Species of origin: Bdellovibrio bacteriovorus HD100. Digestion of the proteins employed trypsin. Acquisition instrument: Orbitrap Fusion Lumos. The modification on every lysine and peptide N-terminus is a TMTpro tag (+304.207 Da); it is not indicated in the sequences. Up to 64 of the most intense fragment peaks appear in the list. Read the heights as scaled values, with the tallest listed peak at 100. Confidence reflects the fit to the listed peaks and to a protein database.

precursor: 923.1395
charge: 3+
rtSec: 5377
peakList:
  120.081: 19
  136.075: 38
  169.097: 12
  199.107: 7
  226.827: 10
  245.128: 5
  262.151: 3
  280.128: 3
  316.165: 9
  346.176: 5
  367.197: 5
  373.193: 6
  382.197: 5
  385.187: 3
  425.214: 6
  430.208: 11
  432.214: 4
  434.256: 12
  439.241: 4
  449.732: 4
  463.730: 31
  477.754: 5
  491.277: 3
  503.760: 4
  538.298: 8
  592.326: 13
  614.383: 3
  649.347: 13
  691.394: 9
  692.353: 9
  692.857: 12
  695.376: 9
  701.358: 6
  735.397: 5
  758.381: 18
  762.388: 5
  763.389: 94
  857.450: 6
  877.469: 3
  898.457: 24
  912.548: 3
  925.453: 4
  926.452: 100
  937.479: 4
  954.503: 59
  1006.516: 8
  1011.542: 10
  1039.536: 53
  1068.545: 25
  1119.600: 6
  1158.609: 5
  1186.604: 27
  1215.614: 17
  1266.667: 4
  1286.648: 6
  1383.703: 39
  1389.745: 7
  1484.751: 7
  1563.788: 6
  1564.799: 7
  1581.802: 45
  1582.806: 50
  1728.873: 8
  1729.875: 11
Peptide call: EGTGNYIFPTPAFNPVGYIYSR (99%)
Mods: only the fixed ones | Chemical formula: C124[13C]7H188N28[15N]2O36 | Theoretical neutral mass: 2766.3978 Da | Mass error: -0.4 ppm | Explained intensity: 86% | Bond coverage: 20 of 21 | Source protein: Uncharacterized protein (Bd1448, Q6MN17) | Location: 818-839 | Neutral mass: 2766.397 Da | Order taken from the database: S21-R22
Assignments:
926.452 → b6
763.389 → b5
954.503 → y8
1039.536 → b7
1582.806 → y14 iso1
1581.802 → y14
1383.703 → y12
136.075 → immonium Y
1186.604 → b8
1068.545 → y9
898.457 → a6
120.081 → immonium F
758.381 → y6
1215.614 → y10
592.326 → b3
649.347 → b4
434.256 → b1
692.857 → y12++ iso1
169.097 → internal PA
430.208 → internal PAFN
1729.875 → y15 iso1
1011.542 → a7
692.353 → y12++
316.165 → internal PAF
538.298 → y4
1728.873 → y15
199.107 → internal PT
1484.751 → y13
1564.799 → y14-H2O iso1
1286.648 → y11
425.214 → y3
1563.788 → y14-H2O
857.450 → y7
701.358 → y5
245.128 → internal FP
346.176 → internal FPT
1158.609 → a8
477.754 → y8++
735.397 → a5
367.197 → internal PTPA
937.479 → y8-NH3
491.277 → b2
262.151 → y2